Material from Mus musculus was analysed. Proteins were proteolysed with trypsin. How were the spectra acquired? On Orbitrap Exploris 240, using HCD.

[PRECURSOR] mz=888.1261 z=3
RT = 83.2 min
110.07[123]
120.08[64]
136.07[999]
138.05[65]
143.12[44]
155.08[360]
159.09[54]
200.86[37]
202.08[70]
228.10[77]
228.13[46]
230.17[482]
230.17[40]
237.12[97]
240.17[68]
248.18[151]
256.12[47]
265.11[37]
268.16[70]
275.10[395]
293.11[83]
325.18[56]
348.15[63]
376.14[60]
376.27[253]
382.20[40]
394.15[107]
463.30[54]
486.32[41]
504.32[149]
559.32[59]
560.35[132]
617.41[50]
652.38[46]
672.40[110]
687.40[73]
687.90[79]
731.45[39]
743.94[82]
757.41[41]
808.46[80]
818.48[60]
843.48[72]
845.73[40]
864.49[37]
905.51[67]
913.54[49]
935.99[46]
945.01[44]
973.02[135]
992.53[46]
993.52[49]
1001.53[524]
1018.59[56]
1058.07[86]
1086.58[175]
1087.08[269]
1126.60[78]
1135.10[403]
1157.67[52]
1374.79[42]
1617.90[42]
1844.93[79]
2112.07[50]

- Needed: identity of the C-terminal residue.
  Lysine, written K.

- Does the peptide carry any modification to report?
  Yes. Modification(s): acetylation on the N-terminus and a TMT 6/10/11-plex tag on K23.

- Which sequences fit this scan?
  [Acetyl]-SYTPGIGGDSAQLAQRISSNIQK[TMT6plex]
Chance of being right: 99%

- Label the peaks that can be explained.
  {"imm(Y)": 136.07, "PG internal": 155.08, "NI internal": 228.13, "tag ion": 230.17, "TPG internal": 256.12, "a2+": 265.11, "PGI internal": 268.16, "b2-H2O+": 275.10, "b2+": 293.11, "PGIG internal": 325.18, "b3-H2O+": 376.14, "y1+": 376.27, "PGIGG internal": 382.20, "b3+": 394.15, "y2-H2O+": 486.32, "y2+": 504.32, "y3+": 617.41, "y10++": 687.40, "y10++ isotope": 687.90, "y4+": 731.45, "y11++": 743.94, "y5+": 818.48, "y13++": 843.48, "y6+": 905.51, "y15-NH3++": 935.99, "y16++": 973.02, "y17-H2O++": 992.53, "y17++": 1001.53, "y7+": 1018.59, "y18++": 1058.07, "y19++": 1086.58, "y19++ isotope": 1087.08, "y20-NH3++": 1126.60, "y20++": 1135.10, "y8-NH3+": 1157.67}